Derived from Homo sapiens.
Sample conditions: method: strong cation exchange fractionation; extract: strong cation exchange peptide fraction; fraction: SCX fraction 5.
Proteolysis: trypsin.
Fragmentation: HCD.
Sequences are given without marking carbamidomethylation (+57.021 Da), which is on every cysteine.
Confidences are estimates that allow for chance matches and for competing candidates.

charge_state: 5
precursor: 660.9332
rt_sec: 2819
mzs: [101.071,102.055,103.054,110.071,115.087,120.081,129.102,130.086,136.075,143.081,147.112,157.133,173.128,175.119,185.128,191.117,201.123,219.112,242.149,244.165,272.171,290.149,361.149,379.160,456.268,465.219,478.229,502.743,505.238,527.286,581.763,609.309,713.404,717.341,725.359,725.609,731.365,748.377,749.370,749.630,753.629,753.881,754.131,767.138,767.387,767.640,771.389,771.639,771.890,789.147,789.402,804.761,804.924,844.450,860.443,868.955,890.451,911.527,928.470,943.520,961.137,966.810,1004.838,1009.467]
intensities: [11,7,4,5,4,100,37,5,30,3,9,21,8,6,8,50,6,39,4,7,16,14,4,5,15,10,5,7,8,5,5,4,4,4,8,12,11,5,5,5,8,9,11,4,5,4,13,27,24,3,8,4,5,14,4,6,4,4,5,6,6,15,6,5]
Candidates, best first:
  FAALDNEEEDKEEEIIKEKEPPKQGKEK, strong
PTMs: none | Precursor mass error: -3.4 ppm | Bonds covered: 8 of 27 | Source protein: ATP-binding cassette sub-family F member 1 (ABCF1, Q8NE71) | Position in protein: 193-220 | Taxon: Homo sapiens | Precursor neutral mass: 3299.630 Da | Order taken from the database: F1-A2, E7-I16, K17-E20, P21-E27
Peak labels:
  101.071 Q immonium
  102.055 E immonium
  120.081 F immonium
  129.102 y_1-H2O
  130.086 y_1-NH3
  147.112 y_1
  191.117 a_2
  219.112 b_2
  290.149 b_3
  456.268 y_8^2+
  713.404 y_12^2+
  890.451 y_22^3+
  911.527 y_8
  928.470 y_23^3+
  966.810 y_24^3+